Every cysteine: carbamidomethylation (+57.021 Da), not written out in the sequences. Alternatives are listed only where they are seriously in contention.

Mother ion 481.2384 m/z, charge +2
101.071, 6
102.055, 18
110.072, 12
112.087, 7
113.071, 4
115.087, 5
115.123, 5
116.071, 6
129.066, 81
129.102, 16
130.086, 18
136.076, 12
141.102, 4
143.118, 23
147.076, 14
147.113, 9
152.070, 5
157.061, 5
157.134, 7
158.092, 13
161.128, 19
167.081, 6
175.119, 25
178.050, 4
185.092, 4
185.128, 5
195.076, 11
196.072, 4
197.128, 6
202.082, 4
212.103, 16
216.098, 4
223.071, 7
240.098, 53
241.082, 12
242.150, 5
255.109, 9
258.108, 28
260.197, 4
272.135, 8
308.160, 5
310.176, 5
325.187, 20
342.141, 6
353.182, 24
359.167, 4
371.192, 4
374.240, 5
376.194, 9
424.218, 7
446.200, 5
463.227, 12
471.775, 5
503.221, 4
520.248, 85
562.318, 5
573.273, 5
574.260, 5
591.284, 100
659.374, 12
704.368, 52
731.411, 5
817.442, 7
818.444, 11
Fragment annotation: 175.12 y1 +R; 376.19 y3 +SN; 463.23 y4 +S; 520.25 y5 +G; 591.28 y6 +A; 704.37 y7 +I; 258.11 b2 +EQ; 371.19 b3 +I; 158.09 y1-NH3; 272.14 y2-NH3; 359.17 y3-NH3; 446.20 y4-NH3; 503.22 y5-NH3; 573.27 y6-H2O; 574.26 y6-NH3; 240.10 b2-H2O; 241.08 b2-NH3; 353.18 b3-H2O; 424.22 b4-H2O; 102.06 a1; 129.07 internal-AG; 157.13 internal-IA-CO; 185.13 internal-IA; 202.08 internal-SN; 216.10 internal-AGS; 242.15 internal-QI; 101.07 imm(Q); 112.09 imm(R-NH3)
Possible identities:
  EQIAGSSNR (prob. 99%)
Mods: none
Molecular formula: C37H64N14O16
Monoisotopic mass: 960.4625 Da
Precursor mass error: -0.2 ppm
Intensity explained: 65%
Bonds covered: 6 of 8
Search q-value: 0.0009
Source protein: BMA-SPC-1 (Bma-spc-1, A0A0H5S2L4)
Location: 821-829
Species: Brugia malayi
Observed mass: 960.462 Da
Stretches of unproven order: E1-Q2, S7-N8

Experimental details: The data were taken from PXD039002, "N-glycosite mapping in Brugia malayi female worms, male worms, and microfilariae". Sample source (organism): Brugia malayi. Experimental condition: material: microfilariae; time: microfilariae; treatment: PNGase F deglycosylation in 18O water; extract: total tryptic peptides (no enrichment). The protease used was trypsin. Acquisition: HCD on Q Exactive.